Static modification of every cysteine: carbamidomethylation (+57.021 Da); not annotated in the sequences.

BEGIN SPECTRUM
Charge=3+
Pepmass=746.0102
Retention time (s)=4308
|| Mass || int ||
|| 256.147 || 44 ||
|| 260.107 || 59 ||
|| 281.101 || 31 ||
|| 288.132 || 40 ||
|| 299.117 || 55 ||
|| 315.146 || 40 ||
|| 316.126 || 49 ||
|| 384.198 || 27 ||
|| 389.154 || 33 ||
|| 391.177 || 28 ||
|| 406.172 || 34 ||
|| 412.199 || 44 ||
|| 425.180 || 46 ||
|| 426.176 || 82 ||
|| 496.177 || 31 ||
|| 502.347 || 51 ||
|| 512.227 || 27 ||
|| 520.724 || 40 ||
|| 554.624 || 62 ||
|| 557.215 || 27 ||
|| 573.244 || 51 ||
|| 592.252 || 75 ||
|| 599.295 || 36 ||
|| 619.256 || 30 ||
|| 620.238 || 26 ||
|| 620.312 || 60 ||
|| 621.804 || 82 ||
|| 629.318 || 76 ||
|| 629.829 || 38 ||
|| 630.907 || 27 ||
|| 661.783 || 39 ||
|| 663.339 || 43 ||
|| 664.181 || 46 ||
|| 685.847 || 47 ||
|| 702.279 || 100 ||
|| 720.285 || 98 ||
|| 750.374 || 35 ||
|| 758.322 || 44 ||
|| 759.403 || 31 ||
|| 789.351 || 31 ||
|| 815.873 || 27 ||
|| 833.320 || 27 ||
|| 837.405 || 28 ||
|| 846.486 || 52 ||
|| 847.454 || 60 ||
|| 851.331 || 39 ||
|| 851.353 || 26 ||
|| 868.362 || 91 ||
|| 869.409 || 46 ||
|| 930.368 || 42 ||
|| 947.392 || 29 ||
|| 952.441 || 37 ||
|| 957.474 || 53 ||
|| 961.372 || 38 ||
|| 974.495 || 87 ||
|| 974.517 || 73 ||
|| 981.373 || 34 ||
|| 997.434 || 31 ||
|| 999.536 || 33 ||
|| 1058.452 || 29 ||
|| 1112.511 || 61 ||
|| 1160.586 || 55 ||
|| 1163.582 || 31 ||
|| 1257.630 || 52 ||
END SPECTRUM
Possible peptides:
1. EWQFEMQPWQTQDLLEK - 90%
Formula: C102H146N24O31S
Monoisotopic mass: 2235.0307 Da
Cleavages seen: 6 of 16
Residues the ladder does not order: E1-W2, Q3-E5, Q10-K17
Peak labels:
  702.279 b5-18
  720.285 b5
  426.176 b3-18
  629.318 y10^2
  974.517 y8
  620.312 y10-18^2
  1160.586 y9
  957.474 y8-17
  1257.630 y10
  573.244 b4-18
  316.126 b2
  288.132 a2
  851.331 b6
  961.372 b7-18
  952.441 y15-17^2
  750.374 y12-17^2
  1058.452 b8-18
  833.320 b6-18

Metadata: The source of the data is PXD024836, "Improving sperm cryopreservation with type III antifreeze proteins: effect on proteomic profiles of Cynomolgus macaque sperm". Sample conditions: organism: Macaca fascicularis; material: sperm. Digested with trypsin. The mass spectrometer was timsTOF Pro.